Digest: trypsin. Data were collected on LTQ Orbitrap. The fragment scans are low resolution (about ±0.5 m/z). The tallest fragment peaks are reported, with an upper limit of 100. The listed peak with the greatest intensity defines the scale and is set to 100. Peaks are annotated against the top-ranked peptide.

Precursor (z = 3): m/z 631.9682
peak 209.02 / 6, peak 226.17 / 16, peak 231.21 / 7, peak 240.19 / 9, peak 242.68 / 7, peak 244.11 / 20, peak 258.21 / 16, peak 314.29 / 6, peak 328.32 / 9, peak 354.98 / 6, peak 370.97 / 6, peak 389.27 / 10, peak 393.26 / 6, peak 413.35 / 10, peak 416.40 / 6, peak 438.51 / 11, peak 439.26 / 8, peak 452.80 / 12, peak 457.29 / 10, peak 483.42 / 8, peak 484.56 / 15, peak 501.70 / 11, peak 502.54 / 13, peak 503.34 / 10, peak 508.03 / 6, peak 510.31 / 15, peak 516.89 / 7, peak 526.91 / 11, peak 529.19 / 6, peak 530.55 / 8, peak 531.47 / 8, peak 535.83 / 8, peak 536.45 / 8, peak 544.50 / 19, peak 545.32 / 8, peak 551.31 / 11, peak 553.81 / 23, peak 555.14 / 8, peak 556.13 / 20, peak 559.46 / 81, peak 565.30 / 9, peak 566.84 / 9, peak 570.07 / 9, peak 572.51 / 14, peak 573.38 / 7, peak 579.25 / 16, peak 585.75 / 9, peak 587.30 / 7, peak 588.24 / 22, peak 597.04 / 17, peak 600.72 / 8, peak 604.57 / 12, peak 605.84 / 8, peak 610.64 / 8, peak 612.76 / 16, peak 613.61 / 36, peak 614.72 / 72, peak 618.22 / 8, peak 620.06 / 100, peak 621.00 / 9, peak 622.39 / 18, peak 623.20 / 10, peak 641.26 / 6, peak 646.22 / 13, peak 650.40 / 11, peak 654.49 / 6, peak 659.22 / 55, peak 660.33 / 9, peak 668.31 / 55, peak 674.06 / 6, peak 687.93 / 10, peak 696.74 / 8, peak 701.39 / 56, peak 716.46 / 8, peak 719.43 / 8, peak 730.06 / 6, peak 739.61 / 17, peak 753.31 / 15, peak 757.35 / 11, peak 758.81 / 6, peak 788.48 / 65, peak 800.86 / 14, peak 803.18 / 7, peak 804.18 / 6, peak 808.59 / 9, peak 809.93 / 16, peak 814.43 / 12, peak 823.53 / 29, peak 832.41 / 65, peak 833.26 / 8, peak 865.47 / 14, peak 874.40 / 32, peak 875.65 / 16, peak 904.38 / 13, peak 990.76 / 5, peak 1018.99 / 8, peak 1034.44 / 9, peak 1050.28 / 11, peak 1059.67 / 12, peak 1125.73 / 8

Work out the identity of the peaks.
y_3 +LEK (389.27) | y_4 +L (502.54) | y_5 +G (559.46) | y_7 +AA (701.39) | y_8 +S (788.48) | y_9 +S (875.65) | y_9++ (438.51) | y_10 +D (990.76) | y_15+++ (536.45) | y_16++ +G (832.41) | b_2 +TE (231.21) | b_4 +GK (416.40) | b_6 +ET (646.22) | b_8 +EE (904.38) | b_8++ (452.80) | b_9++ +D (510.31) | b_10++ +S (553.81) | b_13++ +SAA (668.31) | b_15++ +GL (753.31) | b_16++ +L (809.93) | b_17++ +E (874.40) | y_2-H2O (258.21) | b_7-H2O (757.35)

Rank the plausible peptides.
TEGKETEEDSSAAGLLEK [confident]

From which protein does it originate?
Os05g0350600 protein (Os05g0350600, Q0DIY4), residues 170 to 187; it is shared, with other genes numbering 2.

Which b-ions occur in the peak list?
b2, b4, b6, b8, b9, b10, b13, b15, b16 and b17.

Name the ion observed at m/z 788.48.
What appears at m/z 788.48 is y_8, namely the last 8 residues (SAAGLLEK), charge 1+.